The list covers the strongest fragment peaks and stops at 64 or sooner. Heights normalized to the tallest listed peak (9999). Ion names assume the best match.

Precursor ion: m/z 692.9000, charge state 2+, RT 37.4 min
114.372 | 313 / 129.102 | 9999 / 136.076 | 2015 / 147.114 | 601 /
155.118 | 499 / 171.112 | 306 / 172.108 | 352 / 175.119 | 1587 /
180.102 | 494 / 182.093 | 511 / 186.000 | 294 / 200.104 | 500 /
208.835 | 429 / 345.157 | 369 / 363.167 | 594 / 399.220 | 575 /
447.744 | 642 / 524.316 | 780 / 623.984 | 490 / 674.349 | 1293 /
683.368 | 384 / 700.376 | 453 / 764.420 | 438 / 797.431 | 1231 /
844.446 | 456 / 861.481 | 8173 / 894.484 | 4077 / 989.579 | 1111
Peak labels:
| m/z | ion |
|---|---|
| 175.119 | y1+ +R |
| 764.420 | y6+ |
| 861.481 | y7+ +P |
| 989.579 | y8+ +K |
| 524.316 | b5+ |
| 844.446 | y7-NH3+ |
Peptide candidates:
#1 [-17.0265]-QGVKKPFTEVIR: 90%
Formula: C64H105N17O17
Theoretical neutral mass: 1383.7874 Da
Explained intensity: 32%
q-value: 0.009
From protein: Alanine aminotransferase 1 (GPT, P24298)
Species: Homo sapiens

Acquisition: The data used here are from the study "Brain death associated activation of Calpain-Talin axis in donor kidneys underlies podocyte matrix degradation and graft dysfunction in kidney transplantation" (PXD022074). The biological source of the sample is Homo sapiens. Digestion was done with trypsin. MS instrument: Q Exactive HF.